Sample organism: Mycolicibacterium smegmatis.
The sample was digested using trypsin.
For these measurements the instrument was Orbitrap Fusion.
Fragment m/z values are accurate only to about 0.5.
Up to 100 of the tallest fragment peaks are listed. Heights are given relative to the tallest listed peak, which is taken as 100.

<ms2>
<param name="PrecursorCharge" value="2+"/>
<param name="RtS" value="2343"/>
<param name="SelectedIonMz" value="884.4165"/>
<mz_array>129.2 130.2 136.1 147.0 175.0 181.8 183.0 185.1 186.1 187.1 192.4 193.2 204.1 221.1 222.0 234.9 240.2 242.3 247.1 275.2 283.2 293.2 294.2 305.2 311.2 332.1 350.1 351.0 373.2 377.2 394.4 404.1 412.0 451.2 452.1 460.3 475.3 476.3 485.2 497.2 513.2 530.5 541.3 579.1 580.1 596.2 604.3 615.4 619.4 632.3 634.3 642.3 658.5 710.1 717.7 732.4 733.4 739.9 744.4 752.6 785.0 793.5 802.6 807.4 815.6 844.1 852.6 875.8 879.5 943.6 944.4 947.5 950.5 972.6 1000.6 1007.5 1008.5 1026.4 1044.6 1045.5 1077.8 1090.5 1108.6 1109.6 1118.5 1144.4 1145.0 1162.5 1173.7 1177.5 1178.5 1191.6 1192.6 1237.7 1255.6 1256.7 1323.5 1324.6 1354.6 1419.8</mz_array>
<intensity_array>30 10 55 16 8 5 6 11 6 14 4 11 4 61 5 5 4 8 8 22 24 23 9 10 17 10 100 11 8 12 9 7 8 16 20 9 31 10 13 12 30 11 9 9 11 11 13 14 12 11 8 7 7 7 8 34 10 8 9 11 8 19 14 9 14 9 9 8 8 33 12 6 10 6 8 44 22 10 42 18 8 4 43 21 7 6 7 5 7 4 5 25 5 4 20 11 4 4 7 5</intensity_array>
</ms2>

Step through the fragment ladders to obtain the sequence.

The neutral mass calculated from the precursor m/z 884.4165 and charge 2+ is 1766.818 Da.

Reading from the C-terminal end, the y series starts at water plus a proton (19.018):
y1 147.0: +128.0 = K/Q
y2 275.2: +128.2 = K/Q
y4 475.3: +200.1 = maybe A + E, or L/I + S, or T + V; order not shown
y5 604.3: +129.0 = E
y(n) 732.4: +128.1 = maybe K/Q, or A + G; order not shown
y(n) 879.5: +147.1 = perhaps F, or M(+15.99)
y(n) 950.5: +71.0 = A
y(n) 1007.5: +57.0 = G
y(n) 1108.6: +101.1 = T
y(n) 1255.6: +147.0 = F
From the end of the y ladder to the whole peptide (MH+): 512.2 = an unresolved gap

From a start of one proton (1.007), the b ions read from the N-terminal end:
b2 221.1: +220.1 = maybe G + Y; order not shown
b3 350.1: +129.0 = E
b4 513.2: +163.1 = Y

Together the steps give {220.1}EYFTGA{147.1}{128.1}E{200.1}(K/Q)(K/Q), with each open stretch written as its mass.

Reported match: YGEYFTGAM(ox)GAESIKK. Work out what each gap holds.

220.1: YG, 220.085 by calculation
147.1: M(ox), 147.035 by calculation
128.1: GA, 128.059 by calculation
200.1: SI, 200.116 by calculation
Total: 1766.819 Da calculated, 1766.818 Da from the precursor.

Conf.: near certain
Annotation:
147.0 y1
275.2 y2
475.3 y4
604.3 y5
732.4 y7
879.5 y8
950.5 y9
1007.5 y10
1108.6 y11
1255.6 y12
710.1 y13^2
221.1 b2
350.1 b3
513.2 b4
129.2 y1-H2O
658.5 y6-NH3
1090.5 y11-H2O
1237.7 y12-H2O
332.1 b3-H2O
642.3 b5-H2O
193.2 a2
485.2 a4
632.3 a5
351.0 b3 isotope
476.3 y4 isotope
733.4 y7 isotope
1008.5 y10 isotope
1109.6 y11 isotope
1256.7 y12 isotope